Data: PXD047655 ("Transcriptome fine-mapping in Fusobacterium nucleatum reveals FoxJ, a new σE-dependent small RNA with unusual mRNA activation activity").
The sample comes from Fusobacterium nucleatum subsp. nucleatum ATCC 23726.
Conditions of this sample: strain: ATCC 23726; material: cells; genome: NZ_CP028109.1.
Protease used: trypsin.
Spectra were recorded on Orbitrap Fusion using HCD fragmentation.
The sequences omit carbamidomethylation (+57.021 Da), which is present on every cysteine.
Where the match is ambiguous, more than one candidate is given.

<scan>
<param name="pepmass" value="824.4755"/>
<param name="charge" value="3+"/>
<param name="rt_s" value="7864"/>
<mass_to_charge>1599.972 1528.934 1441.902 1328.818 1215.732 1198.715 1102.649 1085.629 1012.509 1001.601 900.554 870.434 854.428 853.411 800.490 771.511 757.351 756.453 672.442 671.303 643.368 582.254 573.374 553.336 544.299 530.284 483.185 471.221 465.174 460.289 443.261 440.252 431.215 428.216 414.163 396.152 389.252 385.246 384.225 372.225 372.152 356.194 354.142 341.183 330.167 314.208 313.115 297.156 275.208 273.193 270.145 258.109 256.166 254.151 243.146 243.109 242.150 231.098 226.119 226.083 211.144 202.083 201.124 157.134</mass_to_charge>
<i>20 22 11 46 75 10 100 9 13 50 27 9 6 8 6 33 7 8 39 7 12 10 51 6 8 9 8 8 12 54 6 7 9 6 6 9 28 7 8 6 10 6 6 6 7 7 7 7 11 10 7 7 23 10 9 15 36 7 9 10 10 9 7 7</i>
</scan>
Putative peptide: AAIQNSTSVASLLLTTEVVIANKK, 99%
Theoretical neutral mass: 2470.4007 Da
Mass error: +1.6 ppm
Intensity explained: 76%
Cleavages seen: 16 of 23
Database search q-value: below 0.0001
Source protein: Chaperonin GroEL (groEL, Q8R5X7)
Protein positions: 499-522
Taxon: Fusobacterium nucleatum
Assignments:
- 201.124: internal-SL
- 202.083: internal-NS
- 231.098: internal-TE
- 242.150: internal-IQ
- 243.109: internal-QN
- 243.146: internal-NK
- 256.166: b3
- 275.208: y2
- 314.208: internal-SLL
- 330.167: internal-TEV
- 356.194: internal-IQN
- 372.225: y3-NH3
- 384.225: b4
- 385.246: internal-ASLL
- 389.252: y3
- 431.215: internal-TTEV
- 443.261: y4-NH3
- 460.289: y4
- 573.374: y5
- 672.442: y6
- 756.453: y14-NH3(2+)
- 771.511: y7
- 800.490: y15(2+)
- 900.554: y8
- 1001.601: y9
- 1012.509: b11-H2O
- 1085.629: y10-NH3
- 1102.649: y10
- 1198.715: y11-NH3
- 1215.732: y11
- 1328.818: y12
- 1441.902: y13
- 1528.934: y14
- 1599.972: y15